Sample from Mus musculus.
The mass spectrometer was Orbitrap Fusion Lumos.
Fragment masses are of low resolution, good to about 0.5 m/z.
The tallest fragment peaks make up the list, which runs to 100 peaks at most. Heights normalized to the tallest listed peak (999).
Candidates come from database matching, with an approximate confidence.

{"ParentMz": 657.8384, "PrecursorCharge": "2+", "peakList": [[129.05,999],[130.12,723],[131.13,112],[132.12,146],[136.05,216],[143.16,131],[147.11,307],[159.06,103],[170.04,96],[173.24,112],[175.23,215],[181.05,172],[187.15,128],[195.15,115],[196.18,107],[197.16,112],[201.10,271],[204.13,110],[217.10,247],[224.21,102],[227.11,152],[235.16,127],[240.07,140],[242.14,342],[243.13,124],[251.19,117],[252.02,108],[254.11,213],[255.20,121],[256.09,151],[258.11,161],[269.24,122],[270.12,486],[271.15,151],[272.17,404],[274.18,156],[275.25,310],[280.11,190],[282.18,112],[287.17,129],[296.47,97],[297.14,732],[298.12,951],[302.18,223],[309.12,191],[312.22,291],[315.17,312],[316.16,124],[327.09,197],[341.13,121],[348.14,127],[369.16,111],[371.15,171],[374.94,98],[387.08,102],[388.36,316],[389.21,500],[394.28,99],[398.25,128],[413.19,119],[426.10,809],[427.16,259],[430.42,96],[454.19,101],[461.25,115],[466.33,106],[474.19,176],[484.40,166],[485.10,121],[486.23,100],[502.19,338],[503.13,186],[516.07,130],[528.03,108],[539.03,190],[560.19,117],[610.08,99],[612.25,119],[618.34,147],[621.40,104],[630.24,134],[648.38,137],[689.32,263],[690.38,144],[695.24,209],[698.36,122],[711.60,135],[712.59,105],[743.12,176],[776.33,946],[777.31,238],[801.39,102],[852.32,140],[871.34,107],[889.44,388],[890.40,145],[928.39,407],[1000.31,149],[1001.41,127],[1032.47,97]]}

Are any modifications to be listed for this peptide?
Yes. Reportable: ammonia loss on the N-terminus.

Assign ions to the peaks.
| m/z | ion |
|---|---|
| 129.05 | y1-H2O |
| 147.11 | y1 |
| 159.06 | imm(W) |
| 258.11 | y2-NH3 |
| 270.12 | a2 |
| 275.25 | y2 |
| 280.11 | b2-H2O |
| 298.12 | b2 |
| 388.36 | y3 |
| 389.21 | y7 2+ |
| 398.25 | a3 |
| 426.10 | b3 |
| 427.16 | b3 iso1 |
| 618.34 | y5 |
| 689.32 | y6 |
| 690.38 | y6 iso1 |
| 776.33 | y7 |
| 777.31 | y7 iso1 |
| 889.44 | y8 |
| 890.40 | y8 iso1 |

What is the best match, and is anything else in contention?
[Ammonia-loss]-QWQLSADDLKK, probability 99%

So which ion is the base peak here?
The ion y1-H2O accounts for m/z 129.05: the last residue (K), charge 1+ after loss of water.

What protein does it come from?
2',3'-cyclic-nucleotide 3'-phosphodiesterase (Cnp, P16330), residues 165 to 175.

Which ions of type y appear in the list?
y1, y2, y3, y5, y6, y7 and y8.